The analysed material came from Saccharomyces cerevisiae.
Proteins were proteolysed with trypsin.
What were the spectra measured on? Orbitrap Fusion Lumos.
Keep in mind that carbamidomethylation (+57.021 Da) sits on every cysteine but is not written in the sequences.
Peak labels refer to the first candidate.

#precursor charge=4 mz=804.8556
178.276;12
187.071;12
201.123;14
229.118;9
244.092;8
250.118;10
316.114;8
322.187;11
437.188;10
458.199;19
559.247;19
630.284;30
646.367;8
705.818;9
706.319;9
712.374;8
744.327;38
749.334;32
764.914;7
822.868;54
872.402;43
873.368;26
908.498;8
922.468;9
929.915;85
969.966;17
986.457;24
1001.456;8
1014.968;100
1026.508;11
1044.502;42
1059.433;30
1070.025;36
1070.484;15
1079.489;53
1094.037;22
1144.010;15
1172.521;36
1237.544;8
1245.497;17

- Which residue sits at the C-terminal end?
  R, arginine.

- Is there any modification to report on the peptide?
  Yes. Present: deamidation on N4.

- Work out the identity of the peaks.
  y16^2+ at 1014.968 | y14^2+ at 929.915 | y12^2+ at 822.868 | y17^2+ at 1079.489 | y13^2+ at 872.402 | b7 at 744.327 | y19^2+ at 1172.521 | y11^2+ at 749.334 | b10 at 1059.433 | b6 at 630.284 | b8 at 873.368 | y15^2+ at 986.457 | b4 at 458.199 | b5 at 559.247 | b12 at 1245.497 | y17-H2O^2+ at 1070.484 | y18^2+ at 1144.010 | internal LD-CO at 201.123 | internal EG at 187.071 | y2 at 322.187 | b8^2+ at 437.188 | internal LD at 229.118 | y10^2+ isotope at 706.319 | y10^2+ at 705.818 | internal NE at 244.092 | internal EGE at 316.114

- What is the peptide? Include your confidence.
  REGN[+0.9840]TANEGEEGLDVFSWTEEEEREFR
Assignment confidence: 95%

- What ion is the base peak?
  m/z 1014.968 is labelled y16^2+, which refers to the last 16 residues (GLDVFSWTEEEEREFR), charge 2+.

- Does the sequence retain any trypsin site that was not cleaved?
  Count: 2. Location: after R1 and R24.

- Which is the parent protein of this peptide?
  DNA replication licensing factor MCM2 (MCM2, P29469), residues 459 to 485.

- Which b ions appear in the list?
  b4, b5, b6, b7, b8, b10 and b12.